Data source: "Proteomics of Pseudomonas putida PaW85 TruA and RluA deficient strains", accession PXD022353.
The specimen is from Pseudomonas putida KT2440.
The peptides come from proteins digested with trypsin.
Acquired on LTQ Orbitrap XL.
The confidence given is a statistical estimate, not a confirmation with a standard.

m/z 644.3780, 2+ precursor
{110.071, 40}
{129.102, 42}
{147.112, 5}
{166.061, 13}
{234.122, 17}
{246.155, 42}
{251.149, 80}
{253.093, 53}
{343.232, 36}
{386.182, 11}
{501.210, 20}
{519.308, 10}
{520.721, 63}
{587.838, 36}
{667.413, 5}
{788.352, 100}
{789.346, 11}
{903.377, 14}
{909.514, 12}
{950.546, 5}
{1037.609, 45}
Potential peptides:
1. LHKQNPNLPVK [99%]
Modified residues: none
Elemental formula: C58H98N18O15
Cleavages seen: 6 of 10
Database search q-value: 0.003
Organism: Pseudomonas putida
Observed mass: 1286.741 Da
Residues whose order the peaks leave open: Q4-N5, P6-L8, P9-V10
Assigned peaks:
147.112,y(1)
343.232,y(3)
667.413,y(6)
909.514,y(8)
1037.609,y(9)
519.308,y(9)++
587.838,y(10)++
251.149,b(2)
129.102,y(1)-H2O
110.071,Imm-H